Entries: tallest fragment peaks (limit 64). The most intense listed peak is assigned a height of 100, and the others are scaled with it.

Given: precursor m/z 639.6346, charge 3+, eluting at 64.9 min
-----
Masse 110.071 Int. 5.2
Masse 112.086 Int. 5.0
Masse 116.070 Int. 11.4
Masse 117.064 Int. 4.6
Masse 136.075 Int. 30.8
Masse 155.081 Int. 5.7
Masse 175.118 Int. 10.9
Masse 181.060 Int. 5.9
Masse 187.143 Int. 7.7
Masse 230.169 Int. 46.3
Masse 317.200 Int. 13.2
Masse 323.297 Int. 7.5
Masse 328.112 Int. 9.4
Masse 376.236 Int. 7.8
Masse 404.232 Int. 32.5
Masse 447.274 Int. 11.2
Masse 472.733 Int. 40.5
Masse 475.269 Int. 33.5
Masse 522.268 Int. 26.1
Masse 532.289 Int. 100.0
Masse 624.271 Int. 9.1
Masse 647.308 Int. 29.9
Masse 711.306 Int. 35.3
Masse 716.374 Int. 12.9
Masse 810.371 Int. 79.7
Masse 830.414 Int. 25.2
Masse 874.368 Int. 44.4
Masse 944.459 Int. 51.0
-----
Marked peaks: y1 +R = 175.118 | y6 = 624.271 | y7 +S = 711.306 | y8 +Y = 874.368 | b1 +(+229.16)-S = 317.200 | b2 +S = 404.232 | b3 +A = 475.269 | b4 +G = 532.289 | b6 +PS = 716.374 | b7 +N = 830.414 | b8 +N = 944.459 | y7-CH4SO = 647.308 | y8-CH4SO = 810.371 | a2 = 376.236 | a3 = 447.274 | int(GP) = 155.081 | immonium R-NH3 = 112.086 | immonium Y = 136.075 | cleaved tag = 230.169
ID: (+229.16)-SSAGPSNNVYSGGSM(+15.99)TR (0.99)
Mods: a TMT 6/10/11-plex tag on the N-terminus and oxidation on M15
Formula: C74[13C]4H126N23[15N]O30S
Intensity explained: 83%
Backbone bonds with an ion: 11 of 16
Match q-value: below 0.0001
Source protein: Serine/threonine-protein kinase MARK1 (Mark1, O08678)
Location: 485-501
Species: Rattus norvegicus

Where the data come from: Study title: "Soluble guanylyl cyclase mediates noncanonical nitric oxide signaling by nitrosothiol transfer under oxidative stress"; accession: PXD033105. Species in the dataset: Mus musculus and Rattus norvegicus. Enzyme used for proteolysis: trypsin. MS/MS acquired on Q Exactive HF.